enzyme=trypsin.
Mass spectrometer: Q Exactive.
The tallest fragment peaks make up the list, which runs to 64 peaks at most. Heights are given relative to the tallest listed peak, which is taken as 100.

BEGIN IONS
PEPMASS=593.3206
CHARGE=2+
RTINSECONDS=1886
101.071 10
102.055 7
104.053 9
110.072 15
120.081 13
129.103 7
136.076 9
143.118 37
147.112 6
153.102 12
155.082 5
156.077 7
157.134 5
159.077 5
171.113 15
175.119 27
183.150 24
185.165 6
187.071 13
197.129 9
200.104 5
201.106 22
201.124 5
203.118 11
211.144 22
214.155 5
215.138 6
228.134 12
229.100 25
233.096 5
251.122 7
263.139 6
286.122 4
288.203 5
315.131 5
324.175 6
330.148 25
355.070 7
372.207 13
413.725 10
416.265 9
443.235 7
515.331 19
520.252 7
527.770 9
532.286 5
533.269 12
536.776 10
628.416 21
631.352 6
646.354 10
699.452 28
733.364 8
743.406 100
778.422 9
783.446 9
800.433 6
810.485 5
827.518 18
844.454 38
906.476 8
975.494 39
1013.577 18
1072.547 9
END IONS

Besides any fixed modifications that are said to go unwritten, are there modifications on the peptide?
No reportable modification.

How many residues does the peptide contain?
11 residues in total.

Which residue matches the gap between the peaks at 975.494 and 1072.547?
The match is proline (P): gap 97.053, residue mass 97.053.

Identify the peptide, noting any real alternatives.
LPMTPLTDAAR
ID confidence: fairly confident

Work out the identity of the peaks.
743.406 y(7), 975.494 y(9), 844.454 y(8), 175.119 y(1), 330.148 internal-PMT, 229.100 internal-PM, 183.150 a(2), 211.144 b(2), 201.106 internal-PM-CO, 372.207 y(7)²⁺, 187.071 internal-DA, 533.269 y(5), 536.776 y(10)²⁺, 413.725 y(8)-H2O²⁺, 646.354 y(6), 197.129 internal-LT-H2O, 1072.547 y(10), 104.053 imm. M, 527.770 y(10)-H2O²⁺, 443.235 b(4), 215.138 internal-LT, 324.175 b(3)-H2O, 159.077 internal-DA-CO, 233.096 internal-MT

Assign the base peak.
Assignment for m/z 743.406: y(7), i.e. the last 7 residues (PLTDAAR), charge 1+.

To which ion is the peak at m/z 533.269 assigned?
m/z 533.269 is labelled y(5), which refers to the last 5 residues (TDAAR), charge 1+.

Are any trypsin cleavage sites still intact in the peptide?
No missed sites.